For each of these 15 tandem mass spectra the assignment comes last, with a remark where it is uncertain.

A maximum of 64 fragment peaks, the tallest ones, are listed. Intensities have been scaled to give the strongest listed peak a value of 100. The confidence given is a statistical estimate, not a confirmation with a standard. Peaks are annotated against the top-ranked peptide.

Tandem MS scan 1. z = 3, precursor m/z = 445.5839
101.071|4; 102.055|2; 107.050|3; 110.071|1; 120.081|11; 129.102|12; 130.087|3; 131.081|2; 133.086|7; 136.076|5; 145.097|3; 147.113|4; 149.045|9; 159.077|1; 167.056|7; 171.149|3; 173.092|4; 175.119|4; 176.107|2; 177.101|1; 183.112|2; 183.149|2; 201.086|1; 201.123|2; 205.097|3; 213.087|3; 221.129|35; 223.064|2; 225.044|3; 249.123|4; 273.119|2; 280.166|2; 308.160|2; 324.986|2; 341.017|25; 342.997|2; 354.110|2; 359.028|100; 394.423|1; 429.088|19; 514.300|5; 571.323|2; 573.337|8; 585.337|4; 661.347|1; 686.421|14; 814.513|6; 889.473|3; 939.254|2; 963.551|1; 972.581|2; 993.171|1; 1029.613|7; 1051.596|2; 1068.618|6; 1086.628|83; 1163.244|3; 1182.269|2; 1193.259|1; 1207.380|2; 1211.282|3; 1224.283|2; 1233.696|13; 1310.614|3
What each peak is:
175.119: y1
573.337: y4
686.421: y5
814.513: y6
972.581: y8
1029.613: y9
1086.628: y10
1233.696: y11
249.123: b2
1068.618: y10-H2O
221.129: a2
131.081: int. GT-CO
159.077: int. GT
177.101: int. FG-CO
205.097: int. FG
273.119: int. GGGT
102.055: imm. E
120.081: imm. F
Hits: {"TFGGGTKLEIK[+27.9949]R": 0.45, "TFGGGTKLELK[+27.9949]R": 0.45}
Leucine and isoleucine cannot be told apart here.

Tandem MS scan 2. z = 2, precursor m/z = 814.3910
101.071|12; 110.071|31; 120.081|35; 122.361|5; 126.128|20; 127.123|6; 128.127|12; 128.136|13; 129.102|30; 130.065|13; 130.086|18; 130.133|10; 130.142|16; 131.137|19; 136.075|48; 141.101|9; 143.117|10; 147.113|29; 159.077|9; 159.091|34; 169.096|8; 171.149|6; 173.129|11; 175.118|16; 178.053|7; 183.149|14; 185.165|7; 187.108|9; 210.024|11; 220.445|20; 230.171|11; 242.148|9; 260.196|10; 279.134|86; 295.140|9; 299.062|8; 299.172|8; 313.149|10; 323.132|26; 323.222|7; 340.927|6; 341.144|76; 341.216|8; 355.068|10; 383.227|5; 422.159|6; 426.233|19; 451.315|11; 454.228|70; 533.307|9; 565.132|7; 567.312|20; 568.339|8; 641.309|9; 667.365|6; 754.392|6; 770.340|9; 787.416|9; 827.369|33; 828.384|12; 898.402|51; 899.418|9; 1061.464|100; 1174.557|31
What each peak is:
175.118: y1
641.309: y5
770.340: y6
827.369: y7
898.402: y8
1061.464: y9
1174.557: y10
341.144: b4
454.228: b5
567.312: b6
323.132: b4-H2O
313.149: a4
426.233: a5
159.077: int. AS
120.081: imm. F
136.075: imm. Y
Hits: {"Q[-17.0265]ASALLYAGESMFTR": 0.70}

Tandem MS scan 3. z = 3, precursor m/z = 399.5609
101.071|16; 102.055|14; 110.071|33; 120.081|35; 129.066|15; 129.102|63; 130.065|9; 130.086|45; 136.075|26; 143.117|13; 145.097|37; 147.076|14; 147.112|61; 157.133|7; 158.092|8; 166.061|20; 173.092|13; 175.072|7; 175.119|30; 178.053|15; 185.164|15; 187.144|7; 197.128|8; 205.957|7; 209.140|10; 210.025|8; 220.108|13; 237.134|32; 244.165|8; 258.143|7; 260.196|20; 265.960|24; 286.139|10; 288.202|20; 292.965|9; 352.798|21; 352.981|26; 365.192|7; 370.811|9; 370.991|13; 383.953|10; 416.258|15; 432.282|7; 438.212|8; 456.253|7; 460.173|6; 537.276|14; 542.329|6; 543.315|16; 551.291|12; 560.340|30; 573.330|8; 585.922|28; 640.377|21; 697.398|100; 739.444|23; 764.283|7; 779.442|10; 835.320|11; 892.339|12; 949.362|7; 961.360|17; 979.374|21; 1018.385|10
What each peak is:
147.112: y1
640.377: y5
739.444: y6
173.092: b2
129.102: y1-H2O
130.086: y1-NH3
145.097: a2
286.139: int. DGI
110.071: imm. H
Hits: {"TADGIVSHLK[+27.9949]K": 0.35, "TADGIVS[+27.9949]HLKK": 0.05}
Too few site-determining ions to place the modification firmly.

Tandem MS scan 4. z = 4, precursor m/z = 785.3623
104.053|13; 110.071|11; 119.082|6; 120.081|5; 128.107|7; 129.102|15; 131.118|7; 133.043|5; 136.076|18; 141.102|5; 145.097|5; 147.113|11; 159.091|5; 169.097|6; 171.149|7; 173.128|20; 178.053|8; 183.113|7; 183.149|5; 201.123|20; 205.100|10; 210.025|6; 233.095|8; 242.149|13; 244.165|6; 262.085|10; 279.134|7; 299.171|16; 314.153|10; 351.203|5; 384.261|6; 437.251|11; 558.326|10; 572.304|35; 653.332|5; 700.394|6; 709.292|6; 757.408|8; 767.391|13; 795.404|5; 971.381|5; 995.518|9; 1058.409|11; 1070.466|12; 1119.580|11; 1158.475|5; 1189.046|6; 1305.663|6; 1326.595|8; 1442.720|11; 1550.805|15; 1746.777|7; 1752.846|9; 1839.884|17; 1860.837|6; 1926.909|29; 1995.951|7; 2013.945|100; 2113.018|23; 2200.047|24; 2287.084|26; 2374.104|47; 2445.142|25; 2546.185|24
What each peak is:
147.113: y1
244.165: y2
572.304: y6
700.394: y7
1119.580: y10
1305.663: y11
653.332: y11 2+
1442.720: y12
1752.846: y14
1839.884: y15
1926.909: y16
2013.945: y17
2113.018: y18
2200.047: y19
2287.084: y20
2374.104: y21
2445.142: y22
2546.185: y23
201.123: b2
129.102: y1-H2O
1995.951: y17-H2O
183.113: b2-H2O
314.153: b3-H2O
173.128: a2
205.100: int. TM-CO
233.095: int. TM
262.085: int. TC[+57.0215]
104.053: imm. M
110.071: imm. H
120.081: imm. F
133.043: imm. C(cam)
136.076: imm. Y
159.091: imm. W
Hits: {"VTMTC[+57.0215]TASSSVSSSYFHWYQQKPGSSPK": 0.75}

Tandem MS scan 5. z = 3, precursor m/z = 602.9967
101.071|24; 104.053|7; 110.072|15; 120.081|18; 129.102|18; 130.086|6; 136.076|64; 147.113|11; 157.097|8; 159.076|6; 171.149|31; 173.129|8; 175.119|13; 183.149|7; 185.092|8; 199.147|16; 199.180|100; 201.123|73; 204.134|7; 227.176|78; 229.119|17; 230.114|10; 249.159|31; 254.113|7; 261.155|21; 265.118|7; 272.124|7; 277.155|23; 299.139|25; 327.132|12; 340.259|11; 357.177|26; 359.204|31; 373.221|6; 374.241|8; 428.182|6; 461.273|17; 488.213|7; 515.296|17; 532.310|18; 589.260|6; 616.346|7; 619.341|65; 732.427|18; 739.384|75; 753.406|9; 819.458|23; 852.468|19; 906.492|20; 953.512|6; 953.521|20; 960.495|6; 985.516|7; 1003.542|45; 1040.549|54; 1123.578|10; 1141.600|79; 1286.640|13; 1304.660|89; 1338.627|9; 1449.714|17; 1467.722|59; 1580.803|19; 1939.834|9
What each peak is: none made
Hits: none found

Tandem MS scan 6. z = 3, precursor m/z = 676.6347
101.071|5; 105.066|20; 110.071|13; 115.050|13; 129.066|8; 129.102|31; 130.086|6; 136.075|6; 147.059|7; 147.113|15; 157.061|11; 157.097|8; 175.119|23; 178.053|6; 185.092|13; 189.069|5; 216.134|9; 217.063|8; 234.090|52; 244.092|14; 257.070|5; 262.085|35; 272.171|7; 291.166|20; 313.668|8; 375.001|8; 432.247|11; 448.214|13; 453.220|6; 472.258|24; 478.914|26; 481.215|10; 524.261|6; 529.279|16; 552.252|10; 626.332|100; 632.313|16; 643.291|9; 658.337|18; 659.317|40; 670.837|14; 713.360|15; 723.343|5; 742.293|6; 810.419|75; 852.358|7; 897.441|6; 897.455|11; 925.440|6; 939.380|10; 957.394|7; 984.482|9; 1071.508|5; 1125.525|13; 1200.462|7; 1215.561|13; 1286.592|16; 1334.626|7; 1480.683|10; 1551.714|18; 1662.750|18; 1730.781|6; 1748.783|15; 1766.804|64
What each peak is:
147.113: y1
472.258: y4
529.279: y5
626.332: y6
313.668: y6 2+
713.360: y7
810.419: y8
897.455: y9
984.482: y10
1071.508: y11
1215.561: y13
1286.592: y14
1480.683: y16
1551.714: y17
1766.804: y19
262.085: b2
742.293: b7
957.394: b10
129.102: y1-H2O
130.086: y1-NH3
1662.750: y18-NH3
1748.783: y19-H2O
939.380: b10-H2O
1200.462: b13-H2O
234.090: a2
129.066: int. AG
157.097: int. SP-CO
185.092: int. SP
101.071: imm. Q
110.071: imm. H
Hits: {"SC[+71.0371]SQAGHAGSSSSPSPGPPMK": 0.75}

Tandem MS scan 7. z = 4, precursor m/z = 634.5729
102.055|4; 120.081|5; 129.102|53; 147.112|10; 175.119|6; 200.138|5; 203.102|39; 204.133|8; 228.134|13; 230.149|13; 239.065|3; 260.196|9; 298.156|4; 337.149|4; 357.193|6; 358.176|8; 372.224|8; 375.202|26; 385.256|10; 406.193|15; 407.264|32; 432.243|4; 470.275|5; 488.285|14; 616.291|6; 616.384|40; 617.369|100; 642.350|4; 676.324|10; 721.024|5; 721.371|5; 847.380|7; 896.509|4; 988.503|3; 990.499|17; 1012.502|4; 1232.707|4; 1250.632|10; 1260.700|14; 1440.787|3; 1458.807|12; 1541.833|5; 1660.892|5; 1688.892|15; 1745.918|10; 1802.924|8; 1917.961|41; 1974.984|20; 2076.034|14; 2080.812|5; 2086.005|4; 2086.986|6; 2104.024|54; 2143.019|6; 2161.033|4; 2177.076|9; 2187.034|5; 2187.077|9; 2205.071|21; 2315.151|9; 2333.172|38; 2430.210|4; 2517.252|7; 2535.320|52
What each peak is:
203.102: y2
432.243: y4
847.380: y9
1260.700: b10
1458.807: b12
1688.892: b14
1745.918: b15
1802.924: b16
1917.961: b17
1974.984: b18
2104.024: b19
2205.071: b20
2333.172: b21
2430.210: b22
1440.787: b12-H2O
1541.833: b13-H2O
2086.005: b19-H2O
2086.986: b19-NH3
2187.077: b20-H2O
2315.151: b21-H2O
1232.707: a10
1660.892: a14
2076.034: a19
2177.076: a20
102.055: imm. E
120.081: imm. F
Hits: {"RPFRPRPPQQPTTEGGDGETKPS": 0.99}
Taxon: Mus musculus

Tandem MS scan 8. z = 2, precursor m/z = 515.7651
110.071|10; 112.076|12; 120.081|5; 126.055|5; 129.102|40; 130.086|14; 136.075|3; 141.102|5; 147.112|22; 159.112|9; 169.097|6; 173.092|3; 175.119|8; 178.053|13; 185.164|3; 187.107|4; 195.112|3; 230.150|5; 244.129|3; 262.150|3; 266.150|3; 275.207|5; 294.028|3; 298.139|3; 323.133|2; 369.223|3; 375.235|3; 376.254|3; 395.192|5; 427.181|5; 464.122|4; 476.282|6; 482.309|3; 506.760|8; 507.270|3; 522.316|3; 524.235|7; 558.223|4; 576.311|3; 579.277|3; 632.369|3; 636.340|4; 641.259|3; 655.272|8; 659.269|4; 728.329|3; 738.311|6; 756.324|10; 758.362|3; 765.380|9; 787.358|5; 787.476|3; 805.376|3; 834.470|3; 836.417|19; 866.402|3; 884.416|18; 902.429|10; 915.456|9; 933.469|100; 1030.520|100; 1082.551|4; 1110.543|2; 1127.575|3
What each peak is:
147.112: y1
275.207: y2
376.254: y3
636.340: y5
765.380: y6
836.417: y7
933.469: y8
195.112: b2
266.150: b3
395.192: b4
524.235: b5
655.272: b6
756.324: b7
884.416: b8
129.102: y1-H2O
130.086: y1-NH3
915.456: y8-H2O
738.311: b7-H2O
866.402: b8-H2O
728.329: a7
506.760: p-H2O 2+
1030.520: p
141.102: int. PA-CO
169.097: int. PA
230.150: int. TK
298.139: int. PAE
427.181: int. PAEE
558.223: int. PAEEM
659.269: int. PAEEMT
Hits: {"PPAEEMTKK": 0.99}

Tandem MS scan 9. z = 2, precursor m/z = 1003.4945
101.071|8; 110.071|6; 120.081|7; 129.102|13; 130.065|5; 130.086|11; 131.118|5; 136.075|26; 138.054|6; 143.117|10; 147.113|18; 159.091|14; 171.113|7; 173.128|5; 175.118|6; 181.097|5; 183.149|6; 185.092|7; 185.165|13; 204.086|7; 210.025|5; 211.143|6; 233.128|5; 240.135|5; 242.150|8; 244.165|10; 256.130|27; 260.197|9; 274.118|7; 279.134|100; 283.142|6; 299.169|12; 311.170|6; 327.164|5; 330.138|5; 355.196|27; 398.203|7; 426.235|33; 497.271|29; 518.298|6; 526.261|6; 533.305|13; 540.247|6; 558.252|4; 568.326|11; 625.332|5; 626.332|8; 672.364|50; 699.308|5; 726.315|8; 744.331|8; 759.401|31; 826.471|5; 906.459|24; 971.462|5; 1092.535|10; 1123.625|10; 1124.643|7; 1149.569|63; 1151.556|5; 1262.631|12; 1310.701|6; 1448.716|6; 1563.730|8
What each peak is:
147.113: y1
260.197: y2
759.401: y8
906.459: y9
1092.535: y10
1149.569: y11
1262.631: y12
1448.716: y13
1563.730: y14
330.138: b4
558.252: b6
744.331: b7
129.102: y1-H2O
130.086: y1-NH3
540.247: b6-H2O
726.315: b7-H2O
299.169: int. QGL
101.071: imm. Q
120.081: imm. F
159.091: imm. W
Hits: {"SGQGLDWIGWFNPGSGSIK": 0.75}

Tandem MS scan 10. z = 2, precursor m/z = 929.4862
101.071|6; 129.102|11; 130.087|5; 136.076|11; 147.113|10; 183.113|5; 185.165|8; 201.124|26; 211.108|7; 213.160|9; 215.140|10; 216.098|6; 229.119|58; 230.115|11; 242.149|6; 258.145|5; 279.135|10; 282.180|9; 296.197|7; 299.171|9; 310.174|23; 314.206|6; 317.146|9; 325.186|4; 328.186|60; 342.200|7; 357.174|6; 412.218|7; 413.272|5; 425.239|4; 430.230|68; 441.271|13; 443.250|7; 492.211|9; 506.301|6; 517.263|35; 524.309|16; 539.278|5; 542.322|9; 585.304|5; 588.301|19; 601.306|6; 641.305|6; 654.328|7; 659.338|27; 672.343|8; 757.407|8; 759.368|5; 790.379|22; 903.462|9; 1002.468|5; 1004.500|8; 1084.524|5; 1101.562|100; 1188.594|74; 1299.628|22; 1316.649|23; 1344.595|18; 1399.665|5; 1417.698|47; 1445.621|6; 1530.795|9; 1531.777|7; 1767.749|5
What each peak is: none made
Hits: not identified

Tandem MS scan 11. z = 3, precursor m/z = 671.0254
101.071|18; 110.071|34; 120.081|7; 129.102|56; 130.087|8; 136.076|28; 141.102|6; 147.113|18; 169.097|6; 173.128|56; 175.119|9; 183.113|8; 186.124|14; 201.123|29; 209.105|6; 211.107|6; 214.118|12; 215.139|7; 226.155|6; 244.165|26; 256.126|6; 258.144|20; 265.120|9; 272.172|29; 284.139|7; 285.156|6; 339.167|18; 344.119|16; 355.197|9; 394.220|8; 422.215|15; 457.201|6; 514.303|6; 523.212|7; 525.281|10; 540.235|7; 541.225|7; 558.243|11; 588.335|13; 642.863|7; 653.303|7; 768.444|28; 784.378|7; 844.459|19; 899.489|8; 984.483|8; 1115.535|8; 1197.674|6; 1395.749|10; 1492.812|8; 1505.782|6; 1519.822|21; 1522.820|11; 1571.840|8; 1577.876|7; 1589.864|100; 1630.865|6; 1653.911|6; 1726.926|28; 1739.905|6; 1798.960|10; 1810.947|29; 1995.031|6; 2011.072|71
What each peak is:
147.113: y1
244.165: y2
768.444: y6
1519.822: y12
1810.947: y14
201.123: b2
984.483: b8
1115.535: b9
129.102: y1-H2O
130.087: y1-NH3
226.155: y2-H2O
355.197: y3-NH3
1630.865: y13-NH3
183.113: b2-H2O
173.128: a2
2011.072: p
422.215: int. HQK[+27.9949]
525.281: int. PWIQ
101.071: imm. Q
110.071: imm. H
136.076: imm. Y
Hits: {"TVYQHQK[+27.9949]AMKPWIQPK": 0.30}

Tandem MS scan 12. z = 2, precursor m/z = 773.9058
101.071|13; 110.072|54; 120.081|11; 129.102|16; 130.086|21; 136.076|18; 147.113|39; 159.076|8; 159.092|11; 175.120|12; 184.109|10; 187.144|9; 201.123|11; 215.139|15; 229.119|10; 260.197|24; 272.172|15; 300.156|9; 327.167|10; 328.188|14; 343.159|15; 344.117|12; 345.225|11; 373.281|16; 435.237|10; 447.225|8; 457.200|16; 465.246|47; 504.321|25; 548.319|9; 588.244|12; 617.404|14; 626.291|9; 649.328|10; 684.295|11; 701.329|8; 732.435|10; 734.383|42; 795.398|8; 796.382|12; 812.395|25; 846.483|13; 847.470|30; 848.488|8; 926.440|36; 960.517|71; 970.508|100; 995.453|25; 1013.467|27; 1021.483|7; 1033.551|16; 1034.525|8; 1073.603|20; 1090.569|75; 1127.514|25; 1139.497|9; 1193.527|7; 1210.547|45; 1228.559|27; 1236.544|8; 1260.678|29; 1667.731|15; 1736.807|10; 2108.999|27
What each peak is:
175.120: y1
272.172: y2
435.237: y3
548.319: y4
734.383: y6
847.470: y7
1033.551: y8
1090.569: y9
1260.678: y11
159.076: b2
300.156: int. IGE
101.071: imm. Q
136.076: imm. Y
159.092: imm. W
Hits: {"TGQGLGWIGEIYPR": 0.75}

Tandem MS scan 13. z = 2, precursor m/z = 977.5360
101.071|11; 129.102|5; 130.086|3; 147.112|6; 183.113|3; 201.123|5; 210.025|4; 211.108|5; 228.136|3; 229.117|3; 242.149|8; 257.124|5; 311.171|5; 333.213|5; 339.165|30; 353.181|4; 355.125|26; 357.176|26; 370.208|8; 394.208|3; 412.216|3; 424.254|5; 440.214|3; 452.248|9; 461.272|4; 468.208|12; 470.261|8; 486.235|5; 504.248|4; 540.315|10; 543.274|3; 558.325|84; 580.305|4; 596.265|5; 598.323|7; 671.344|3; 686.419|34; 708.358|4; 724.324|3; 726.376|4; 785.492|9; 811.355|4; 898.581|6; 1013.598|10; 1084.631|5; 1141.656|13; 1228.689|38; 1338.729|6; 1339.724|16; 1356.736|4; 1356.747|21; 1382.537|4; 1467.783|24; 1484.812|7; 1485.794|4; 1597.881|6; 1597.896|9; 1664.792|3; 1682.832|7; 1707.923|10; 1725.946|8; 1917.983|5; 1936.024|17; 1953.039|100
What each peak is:
147.112: y1
333.213: y3
461.272: y5
558.325: y6
686.419: y7
785.492: y8
898.581: y9
1013.598: y10
1084.631: y11
1141.656: y12
1228.689: y13
1356.747: y14
1484.812: y15
1597.896: y16
1725.946: y17
229.117: b2
357.176: b3
470.261: b4
598.323: b5
726.376: b6
129.102: y1-H2O
130.086: y1-NH3
540.315: y6-H2O
1338.729: y14-H2O
1339.724: y14-NH3
1467.783: y15-NH3
1707.923: y17-H2O
211.108: b2-H2O
339.165: b3-H2O
452.248: b4-H2O
580.305: b5-H2O
201.123: a2
228.136: int. VQ
242.149: int. QL
257.124: int. QQ
370.208: int. QLQ
412.216: int. PGASV
101.071: imm. Q
Hits: {"EVQLQQSGADLVKPGASVK": 0.75}

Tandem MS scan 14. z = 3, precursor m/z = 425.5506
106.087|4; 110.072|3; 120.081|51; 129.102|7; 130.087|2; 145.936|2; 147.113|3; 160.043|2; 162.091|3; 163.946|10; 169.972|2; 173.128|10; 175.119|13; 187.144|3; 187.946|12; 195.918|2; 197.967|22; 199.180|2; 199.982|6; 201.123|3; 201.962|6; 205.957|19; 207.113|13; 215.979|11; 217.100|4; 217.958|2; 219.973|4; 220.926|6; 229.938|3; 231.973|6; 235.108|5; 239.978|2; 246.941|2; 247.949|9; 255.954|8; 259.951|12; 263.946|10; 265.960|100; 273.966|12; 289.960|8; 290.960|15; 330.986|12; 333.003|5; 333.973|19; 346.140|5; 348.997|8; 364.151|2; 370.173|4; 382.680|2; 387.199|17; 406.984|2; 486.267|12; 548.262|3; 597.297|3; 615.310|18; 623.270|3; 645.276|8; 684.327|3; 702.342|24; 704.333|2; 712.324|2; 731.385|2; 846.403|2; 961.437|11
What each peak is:
147.113: y1
731.385: y5
846.403: y6
961.437: y7
129.102: y1-H2O
130.087: y1-NH3
187.144: a2
110.072: imm. H
Hits: {"ITVDDK[+27.9949]HYQK": 0.40}

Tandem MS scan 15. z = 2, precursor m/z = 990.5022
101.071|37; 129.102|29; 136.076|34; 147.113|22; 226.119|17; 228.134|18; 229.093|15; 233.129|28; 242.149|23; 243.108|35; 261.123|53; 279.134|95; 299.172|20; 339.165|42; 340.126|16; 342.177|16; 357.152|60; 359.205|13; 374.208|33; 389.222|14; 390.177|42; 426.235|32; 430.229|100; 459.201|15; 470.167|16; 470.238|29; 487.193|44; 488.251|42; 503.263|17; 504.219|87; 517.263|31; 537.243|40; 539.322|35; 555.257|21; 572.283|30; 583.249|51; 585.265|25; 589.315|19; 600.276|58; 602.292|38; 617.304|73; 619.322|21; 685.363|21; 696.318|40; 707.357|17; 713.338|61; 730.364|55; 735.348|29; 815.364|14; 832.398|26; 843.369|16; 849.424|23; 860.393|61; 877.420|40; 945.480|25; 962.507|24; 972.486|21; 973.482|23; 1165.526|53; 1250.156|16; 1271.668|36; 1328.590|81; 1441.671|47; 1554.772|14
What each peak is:
537.243: y5
1165.526: y12
1328.590: y13
1441.671: y14
1554.772: y15
426.235: b4
539.322: b5
101.071: imm. Q
136.076: imm. Y
Hits: {"SPQLLIYGASNLADGMSSR": 0.40}

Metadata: Sample from Mus musculus. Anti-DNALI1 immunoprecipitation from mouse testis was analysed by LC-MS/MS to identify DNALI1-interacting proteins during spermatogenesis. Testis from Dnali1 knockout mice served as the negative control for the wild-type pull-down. Testis lysate immunoprecipitated with anti-DNALI1 antibody and protein A/G beads; eluates acetone-precipitated, trypsin-digested; nanoLC on C18 PepMap 25 cm column, 53 min gradient, Orbitrap Fusion, HCD data-dependent acquisition. The digesting enzyme was trypsin. Processing: isotope clusters collapsed and converted to charge 1; other peaks left as measured.